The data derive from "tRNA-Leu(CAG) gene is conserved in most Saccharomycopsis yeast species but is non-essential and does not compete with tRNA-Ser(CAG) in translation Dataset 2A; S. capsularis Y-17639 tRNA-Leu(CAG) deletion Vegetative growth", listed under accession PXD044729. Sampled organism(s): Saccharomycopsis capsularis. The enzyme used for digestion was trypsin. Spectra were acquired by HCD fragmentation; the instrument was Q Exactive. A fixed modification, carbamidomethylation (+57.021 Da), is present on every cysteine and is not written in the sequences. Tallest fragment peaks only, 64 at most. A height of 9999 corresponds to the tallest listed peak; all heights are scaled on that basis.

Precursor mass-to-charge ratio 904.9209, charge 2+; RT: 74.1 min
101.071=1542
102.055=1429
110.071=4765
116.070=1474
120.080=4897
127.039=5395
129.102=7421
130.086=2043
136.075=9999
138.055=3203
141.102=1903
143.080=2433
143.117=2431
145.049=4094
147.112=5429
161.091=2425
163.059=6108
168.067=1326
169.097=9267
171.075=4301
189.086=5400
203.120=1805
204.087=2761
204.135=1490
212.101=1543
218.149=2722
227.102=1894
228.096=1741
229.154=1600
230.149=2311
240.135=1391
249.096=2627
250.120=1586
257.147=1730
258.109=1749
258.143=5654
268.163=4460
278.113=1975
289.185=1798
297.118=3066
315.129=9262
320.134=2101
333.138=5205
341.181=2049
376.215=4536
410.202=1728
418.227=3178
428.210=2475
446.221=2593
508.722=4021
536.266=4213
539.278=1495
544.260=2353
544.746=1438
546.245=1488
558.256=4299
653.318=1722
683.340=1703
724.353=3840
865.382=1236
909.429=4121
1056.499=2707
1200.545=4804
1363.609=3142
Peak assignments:
101.071,immonium Q
120.080,immonium F
129.102,y1-H2O
130.086,y1-NH3
136.075,immonium Y
143.080,internal AA
147.112,y1
161.091,a2
171.075,b2-H2O
189.086,b2
218.149,y2
240.135,internal SGI-H2O
258.109,b3-H2O
258.143,internal SGI
278.113,internal NY
289.185,y3
315.129,b4-H2O
333.138,b4
376.215,y4
418.227,a5
428.210,b5-H2O
446.221,b5
539.278,y5
653.318,y6
724.353,y7
909.429,y9
1056.499,y10
1200.545,y12
1363.609,y13
Candidates, best first:
1. STSGIYGSFGQANYSAAK | almost certain
Modifications: none
Monoisotopic mass: 1807.8377 Da
Precursor error: -5.8 ppm
Share of listed intensity explained: 53%
From protein: Bifunctional hydroxyacyl-CoA dehydrogenase/enoyl-CoA hydratase (DASC09_022300, A0AAV5QK79)
Protein positions: 443-460
Stretches of unproven order: S1-T2, S3-G4, G7-S8, G10-Q11